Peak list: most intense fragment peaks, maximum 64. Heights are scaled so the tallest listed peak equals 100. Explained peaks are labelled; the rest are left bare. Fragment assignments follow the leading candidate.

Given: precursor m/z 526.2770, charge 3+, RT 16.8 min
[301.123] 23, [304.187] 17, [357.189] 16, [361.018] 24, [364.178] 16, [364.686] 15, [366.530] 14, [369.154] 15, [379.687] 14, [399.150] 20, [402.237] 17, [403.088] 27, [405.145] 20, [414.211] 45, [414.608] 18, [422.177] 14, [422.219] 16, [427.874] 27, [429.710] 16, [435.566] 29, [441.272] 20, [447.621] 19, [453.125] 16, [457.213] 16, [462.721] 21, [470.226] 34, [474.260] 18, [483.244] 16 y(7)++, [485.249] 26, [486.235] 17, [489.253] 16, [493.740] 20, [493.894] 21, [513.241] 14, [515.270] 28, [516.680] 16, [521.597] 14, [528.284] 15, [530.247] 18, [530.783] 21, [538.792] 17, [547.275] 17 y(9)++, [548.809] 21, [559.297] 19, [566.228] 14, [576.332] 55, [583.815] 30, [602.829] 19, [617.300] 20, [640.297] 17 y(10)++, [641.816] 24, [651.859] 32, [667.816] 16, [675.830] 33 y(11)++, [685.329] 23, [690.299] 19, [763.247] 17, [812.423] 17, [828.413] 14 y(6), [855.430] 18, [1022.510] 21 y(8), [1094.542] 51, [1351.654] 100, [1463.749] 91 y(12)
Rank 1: IIAWAGHC[Carbamidomethyl]EVHKR [0.90]
Modified residues: carbamidomethylation on C8; Chemical formula: C70H109N23O17S; Calculated mass: 1575.8093 Da; Matched intensity: 14%; Bond coverage: 7 of 12; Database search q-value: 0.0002; Protein match: Quinolinate synthase (nadA, B8H2F3); Position in protein: 209-221; Organism: Caulobacter vibrioides; Measured neutral mass: 1575.809 Da

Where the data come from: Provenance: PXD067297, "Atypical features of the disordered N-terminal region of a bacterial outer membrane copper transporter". Species of origin: Caulobacter vibrioides NA1000. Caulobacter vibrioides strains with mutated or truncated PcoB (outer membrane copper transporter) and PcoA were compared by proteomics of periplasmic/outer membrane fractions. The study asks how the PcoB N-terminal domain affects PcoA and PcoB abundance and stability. The sample: strain: NA1000; medium: PYE. The sample was digested using trypsin. Instrument used: timsTOF Pro.